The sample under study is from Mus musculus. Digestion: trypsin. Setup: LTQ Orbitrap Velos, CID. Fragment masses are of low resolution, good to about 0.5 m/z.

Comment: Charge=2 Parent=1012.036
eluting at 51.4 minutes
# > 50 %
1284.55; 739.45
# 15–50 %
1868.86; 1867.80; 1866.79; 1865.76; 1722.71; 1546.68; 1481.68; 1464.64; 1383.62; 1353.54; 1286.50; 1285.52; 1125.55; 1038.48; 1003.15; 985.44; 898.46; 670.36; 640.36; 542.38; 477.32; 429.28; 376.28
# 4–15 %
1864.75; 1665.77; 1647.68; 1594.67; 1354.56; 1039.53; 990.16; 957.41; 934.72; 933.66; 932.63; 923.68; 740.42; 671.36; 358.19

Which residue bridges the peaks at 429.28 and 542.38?
The residue matching the gap of 113.10 is leucine or isoleucine (L/I), residue mass 113.08.

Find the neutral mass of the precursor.
Applying (m/z − 1.00728) × 2 yields 2022.057 Da.

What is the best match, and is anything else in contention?
(+229.16)-AGALQC(+125.05)SPSDVYTK(+229.16)
P(correct): 99%

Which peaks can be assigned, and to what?
358.19 -> b2 | 376.28 -> y1 | 429.28 -> b3 | 477.32 -> y2 | 542.38 -> b4 | 640.36 -> y3 | 670.36 -> b5 | 671.36 -> b5 13C | 739.45 -> y4 | 740.42 -> y4 13C | 898.46 -> b6 | 985.44 -> b7 | 1003.15 -> prec-H2O++ | 1038.48 -> y7 | 1039.53 -> y7 13C | 1125.55 -> y8 | 1284.55 -> b10 | 1285.52 -> b10 13C | 1353.54 -> y9 | 1354.56 -> y9 13C | 1383.62 -> b11 | 1464.64 -> y10-NH3 | 1481.68 -> y10 | 1546.68 -> b12 | 1594.67 -> y11 | 1647.68 -> b13 | 1665.77 -> y12 | 1722.71 -> y13

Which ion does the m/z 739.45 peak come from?
The peak at m/z 739.45 comes from y4, that is, the last 4 residues (VYTK), charge 1+.

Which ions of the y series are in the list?
y1, y2, y3, y4, y7, y8, y9, y10, y11, y12 and y13.

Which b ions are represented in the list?
b2, b3, b4, b5, b6, b7, b10, b11, b12 and b13.